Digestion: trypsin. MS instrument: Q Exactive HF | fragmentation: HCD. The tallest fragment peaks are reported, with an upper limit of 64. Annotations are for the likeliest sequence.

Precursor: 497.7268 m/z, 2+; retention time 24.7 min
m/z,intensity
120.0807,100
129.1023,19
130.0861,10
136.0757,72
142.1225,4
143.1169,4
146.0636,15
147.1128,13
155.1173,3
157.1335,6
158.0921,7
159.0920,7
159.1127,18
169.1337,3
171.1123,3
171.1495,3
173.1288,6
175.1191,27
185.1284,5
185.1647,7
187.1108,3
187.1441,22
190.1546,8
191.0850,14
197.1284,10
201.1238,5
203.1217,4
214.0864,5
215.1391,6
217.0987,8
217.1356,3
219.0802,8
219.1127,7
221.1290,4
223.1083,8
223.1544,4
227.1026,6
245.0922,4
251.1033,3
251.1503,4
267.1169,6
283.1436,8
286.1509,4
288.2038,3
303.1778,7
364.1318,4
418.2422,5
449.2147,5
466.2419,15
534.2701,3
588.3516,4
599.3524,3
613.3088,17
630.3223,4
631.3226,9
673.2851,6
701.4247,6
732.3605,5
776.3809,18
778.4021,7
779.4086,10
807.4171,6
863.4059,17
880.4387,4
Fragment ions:
175.1191	y(1) +R
303.1778	y(3) +GA
466.2419	y(4) +Y
613.3088	y(5) +F
776.3809	y(6) +Y
863.4059	y(7) +S
219.0802	b(2) +MS
158.0921	y(1)-NH3
286.1509	y(3)-NH3
449.2147	y(4)-NH3
364.1318	b(3)-H2O
191.0850	a(2)
223.1083	int. SY-CO
251.1033	int. SY
120.0807	imm. F
136.0757	imm. Y
Putative peptide: MSYFYGAR
Certainty: 99%
PTMs: none | Precursor mass error: +1.2 ppm | Intensity explained: 50% | Bond coverage: 6 of 7 | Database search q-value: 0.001 | Precursor neutral mass: 993.439 Da